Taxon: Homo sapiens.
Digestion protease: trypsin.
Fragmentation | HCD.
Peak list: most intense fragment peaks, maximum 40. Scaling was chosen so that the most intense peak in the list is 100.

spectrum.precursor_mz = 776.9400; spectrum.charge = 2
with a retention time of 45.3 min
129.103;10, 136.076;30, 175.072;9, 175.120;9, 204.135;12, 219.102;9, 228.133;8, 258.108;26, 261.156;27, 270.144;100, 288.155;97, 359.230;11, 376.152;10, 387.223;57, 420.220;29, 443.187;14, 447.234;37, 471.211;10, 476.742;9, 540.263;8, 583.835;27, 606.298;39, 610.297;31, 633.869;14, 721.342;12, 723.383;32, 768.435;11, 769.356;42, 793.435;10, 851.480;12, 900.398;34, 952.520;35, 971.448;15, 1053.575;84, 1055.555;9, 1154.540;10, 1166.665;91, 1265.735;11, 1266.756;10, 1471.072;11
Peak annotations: 204.135 = y2 +GK, 261.156 = y3 +G, 447.234 = y4 +W, 610.297 = y5 +Y, 723.383 = y6 +L, 851.480 = y7 +K, 952.520 = y8 +T, 1053.575 = y9 +T, 1166.665 = y10 +I, 583.835 = y10 2+, 1265.735 = y11 +V, 175.072 = b2 +SS, 288.155 = b3 +L, 387.223 = b4 +V, 129.103 = y1-H2O, 270.144 = b3-H2O, 359.230 = a4, 768.435 = precursor-NH3 2+, 136.076 = Y immonium
Putative peptide: SSLVITTKLYWGGK
Posterior probability: 99%
Backbone bonds with an ion: 11 of 13